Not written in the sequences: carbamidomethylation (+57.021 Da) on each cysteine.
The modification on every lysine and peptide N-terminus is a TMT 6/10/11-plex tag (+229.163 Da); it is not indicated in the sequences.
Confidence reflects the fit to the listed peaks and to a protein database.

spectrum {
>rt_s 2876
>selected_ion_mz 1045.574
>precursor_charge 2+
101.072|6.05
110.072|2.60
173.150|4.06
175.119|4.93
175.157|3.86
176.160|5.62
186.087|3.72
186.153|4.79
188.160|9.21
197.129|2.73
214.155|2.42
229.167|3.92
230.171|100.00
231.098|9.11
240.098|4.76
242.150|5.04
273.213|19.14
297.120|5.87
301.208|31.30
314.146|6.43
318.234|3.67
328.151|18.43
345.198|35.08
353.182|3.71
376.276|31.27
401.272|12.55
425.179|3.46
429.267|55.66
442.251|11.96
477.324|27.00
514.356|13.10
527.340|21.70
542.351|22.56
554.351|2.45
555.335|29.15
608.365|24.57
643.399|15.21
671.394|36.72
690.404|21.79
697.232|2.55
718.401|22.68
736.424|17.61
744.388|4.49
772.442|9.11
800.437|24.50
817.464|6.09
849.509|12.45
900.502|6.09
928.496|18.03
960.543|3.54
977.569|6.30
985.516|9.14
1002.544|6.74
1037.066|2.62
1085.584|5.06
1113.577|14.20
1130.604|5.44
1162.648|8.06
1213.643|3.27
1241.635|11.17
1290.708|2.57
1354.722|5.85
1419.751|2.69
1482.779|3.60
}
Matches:
1. AQLEEQGQQLQMTK 99%
Chemical formula: C83[13C]8H154N22[15N]2O29S
Calculated mass: 2089.1243 Da
Matched intensity: 69%
Backbone bonds with an ion: 13 of 13
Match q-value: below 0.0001
From protein: FYVE and coiled-coil domain-containing protein 1 (Fyco1, Q8VDC1)
Location: 989-1002
Taxon: Mus musculus
Observed mass: 2089.133 Da
Order not shown by the fragments: none
Marked peaks:
Imm-Q 101.072
internal QG 186.087
internal QL-CO 214.155
cleaved tag 230.171
internal QL 242.150
a1 273.213
b1 301.208
internal QGQ 314.146
y1 376.276
a2 401.272
b2 429.267
y2 477.324
a3 514.356
b3 542.351
y3 608.365
a4 643.399
b4 671.394
y4 736.424
a5 772.442
b5 800.437
y5 849.509
a6 900.502
b6 928.496
y6-NH3 960.543
y6 977.569
b7 985.516
precursor-NH3²⁺ 1037.066
a8 1085.584
b8 1113.577
y8 1162.648
a9 1213.643
b9 1241.635
y9 1290.708
b10 1354.722
y10 1419.751
b11 1482.779

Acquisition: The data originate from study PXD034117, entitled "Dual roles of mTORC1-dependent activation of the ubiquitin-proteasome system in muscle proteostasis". The sample comes from Mus musculus. Experimental condition: material: skeletal muscle. Protein cleavage by trypsin. Mass spectrometer used: Q Exactive HF.